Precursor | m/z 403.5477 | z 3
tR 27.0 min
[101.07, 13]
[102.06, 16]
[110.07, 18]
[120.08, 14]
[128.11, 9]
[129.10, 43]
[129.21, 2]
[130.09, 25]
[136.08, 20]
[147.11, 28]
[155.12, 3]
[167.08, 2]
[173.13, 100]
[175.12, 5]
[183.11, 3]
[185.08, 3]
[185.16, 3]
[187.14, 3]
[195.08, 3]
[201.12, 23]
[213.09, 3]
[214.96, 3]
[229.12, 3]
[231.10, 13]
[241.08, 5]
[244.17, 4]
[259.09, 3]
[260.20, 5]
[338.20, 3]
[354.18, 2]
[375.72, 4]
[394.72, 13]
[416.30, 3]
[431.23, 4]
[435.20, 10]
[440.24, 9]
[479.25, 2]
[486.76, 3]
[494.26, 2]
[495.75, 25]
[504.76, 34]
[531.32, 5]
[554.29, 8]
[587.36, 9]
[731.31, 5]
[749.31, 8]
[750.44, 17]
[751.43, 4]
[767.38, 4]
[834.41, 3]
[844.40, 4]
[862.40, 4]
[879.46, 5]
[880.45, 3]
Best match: TVEEYGRNIK (99%)
PTMs: none
Mass error: +1.3 ppm
Explained intensity: 67%
Bonds covered: 7 of 9
Protein match: Spectrin beta chain, erythrocytic (Sptb, P15508)
Residues: 1624-1633
Residues the ladder does not order: G6-N8
Peak labels: Imm-E (102.06) | y1-18 (129.10) | y1-17 (130.09) | Imm-Y (136.08) | y1 (147.11) | a2 (173.13) | b2-18 (183.11) | b2 (201.12) | int. VE (229.12) | int. EE-28 (231.10) | int. EE-18 (241.08) | int. EE (259.09) | y2 (260.20) | y6^2 (375.72) | y7-18^2 (431.23) | y7^2 (440.24) | y8-18^2 (495.75) | y8^2 (504.76) | y9^2 (554.29) | y5 (587.36) | y7 (879.46)

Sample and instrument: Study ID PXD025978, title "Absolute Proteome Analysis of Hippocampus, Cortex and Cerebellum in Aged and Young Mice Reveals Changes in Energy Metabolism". The sample originates from Mus musculus. Recorded for this sample: strain: C57BL/10J; extract: SDS lysate, MED FASP LysC and trypsin digest. Digestion was done with trypsin. Fragmentation was carried out by HCD, with Q Exactive HF as the instrument.